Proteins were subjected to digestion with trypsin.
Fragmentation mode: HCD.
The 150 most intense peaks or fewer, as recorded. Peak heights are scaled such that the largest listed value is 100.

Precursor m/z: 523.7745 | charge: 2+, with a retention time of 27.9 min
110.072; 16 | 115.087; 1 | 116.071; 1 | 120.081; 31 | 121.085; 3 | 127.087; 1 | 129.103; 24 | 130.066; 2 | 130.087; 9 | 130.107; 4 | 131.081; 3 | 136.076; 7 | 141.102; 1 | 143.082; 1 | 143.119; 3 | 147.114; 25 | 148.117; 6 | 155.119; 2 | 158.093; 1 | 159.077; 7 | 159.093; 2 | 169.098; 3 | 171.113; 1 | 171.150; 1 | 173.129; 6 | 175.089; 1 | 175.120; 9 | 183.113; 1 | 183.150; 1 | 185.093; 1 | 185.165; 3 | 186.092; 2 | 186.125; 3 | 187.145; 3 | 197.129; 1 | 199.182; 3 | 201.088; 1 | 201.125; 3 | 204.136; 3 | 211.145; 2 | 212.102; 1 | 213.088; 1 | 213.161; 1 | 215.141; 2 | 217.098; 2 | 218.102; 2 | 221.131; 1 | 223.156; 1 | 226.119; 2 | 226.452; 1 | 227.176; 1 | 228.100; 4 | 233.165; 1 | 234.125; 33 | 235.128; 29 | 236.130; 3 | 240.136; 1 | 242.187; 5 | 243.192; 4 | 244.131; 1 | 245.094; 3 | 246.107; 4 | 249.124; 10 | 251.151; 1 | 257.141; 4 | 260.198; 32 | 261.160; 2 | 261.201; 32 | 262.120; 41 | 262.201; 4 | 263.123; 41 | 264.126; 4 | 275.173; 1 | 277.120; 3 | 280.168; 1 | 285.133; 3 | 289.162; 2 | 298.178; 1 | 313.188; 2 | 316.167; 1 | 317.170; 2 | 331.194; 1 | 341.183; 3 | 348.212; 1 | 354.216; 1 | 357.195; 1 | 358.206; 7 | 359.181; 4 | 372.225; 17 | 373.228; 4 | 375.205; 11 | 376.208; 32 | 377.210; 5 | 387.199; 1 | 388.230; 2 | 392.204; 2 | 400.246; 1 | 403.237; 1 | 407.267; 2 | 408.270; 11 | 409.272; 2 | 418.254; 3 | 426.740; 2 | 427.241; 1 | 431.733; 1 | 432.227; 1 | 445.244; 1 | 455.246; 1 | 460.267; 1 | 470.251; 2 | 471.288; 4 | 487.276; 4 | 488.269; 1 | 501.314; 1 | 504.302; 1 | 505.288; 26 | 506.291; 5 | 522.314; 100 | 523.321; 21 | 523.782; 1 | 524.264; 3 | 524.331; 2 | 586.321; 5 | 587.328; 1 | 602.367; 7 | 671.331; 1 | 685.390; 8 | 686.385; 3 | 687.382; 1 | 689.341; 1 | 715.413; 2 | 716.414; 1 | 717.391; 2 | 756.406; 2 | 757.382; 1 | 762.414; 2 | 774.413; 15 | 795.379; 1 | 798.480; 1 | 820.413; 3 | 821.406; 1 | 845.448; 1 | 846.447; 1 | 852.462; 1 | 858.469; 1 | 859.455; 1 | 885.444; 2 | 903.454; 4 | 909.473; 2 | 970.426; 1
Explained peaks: 110.072 Imm-H, 120.081 Imm-F, 121.085 Imm-F 13C, 129.103 y1-H2O, 130.087 y1-NH3, 130.107 y1-H2O 13C, 147.114 y1, 148.117 y1 13C, 244.131 y2-NH3, 257.141 a2, 261.160 y2, 285.133 b2, 341.183 y3-NH3, 358.206 y3, 427.241 a4, 445.244 y4, 455.246 b4, 671.331 b6-H2O, 689.341 b6, 762.414 y7, 909.473 y8
Peptide call: HFGLFSPNK
Confidence in the match: 0.98
Lower-ranked matches: n/a
Formula: C50H71N13O12
Precursor error: -0.1 ppm
Share of listed intensity explained: 17%
Bond coverage: 7 of 8
Probable co-eluting peptide: TGSIVDVPAGK/2 at m/z 522.29, with 159.077 b2, 204.136 y2, 246.107 b3, 275.173 y3, 372.225 y4, 471.288 y5, 586.321 y6, 685.390 y7